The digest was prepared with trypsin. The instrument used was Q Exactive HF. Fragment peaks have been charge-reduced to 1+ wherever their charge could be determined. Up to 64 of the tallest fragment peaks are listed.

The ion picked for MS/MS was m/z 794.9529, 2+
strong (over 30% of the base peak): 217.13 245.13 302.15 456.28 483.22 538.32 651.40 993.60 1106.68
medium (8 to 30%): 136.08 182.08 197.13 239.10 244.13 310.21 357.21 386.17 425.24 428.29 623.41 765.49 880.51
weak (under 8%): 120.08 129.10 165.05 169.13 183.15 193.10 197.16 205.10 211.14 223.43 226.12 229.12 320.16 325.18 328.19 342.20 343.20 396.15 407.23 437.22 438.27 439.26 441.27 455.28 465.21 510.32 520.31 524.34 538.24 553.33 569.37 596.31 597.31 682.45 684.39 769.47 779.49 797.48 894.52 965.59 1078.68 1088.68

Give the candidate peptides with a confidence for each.
KDVIPVIDLLPFGY
Posterior probability: 99%

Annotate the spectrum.
182.08: y1; 239.10: y2; 386.17: y3; 483.22: y4; 244.13: b2; 343.20: b3; 456.28: b4; 553.33: b5; 765.49: b7; 880.51: b8; 993.60: b9; 1106.68: b10; 465.21: y4-18; 226.12: b2-18; 325.18: b3-18; 438.27: b4-18; 439.26: b4-17; 1088.68: b10-18; 428.29: a4; 1078.68: a10; 169.13: internal-PV-28; 183.15: internal-IP-28; 197.13: internal-PV; 205.10: internal-FG; 211.14: internal-IP; 217.13: internal-PF-28; 229.12: internal-ID; 245.13: internal-PF; 302.15: internal-PFG; 310.21: internal-VIP; 328.19: internal-DVI; 342.20: internal-IDL; 425.24: internal-DVIP; 538.32: internal-PVIDL; 651.40: internal-PVIDLL; 120.08: imm F; 136.08: imm Y

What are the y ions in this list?
y1, y2, y3 and y4.

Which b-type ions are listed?
b2, b3, b4, b5, b7, b8, b9 and b10.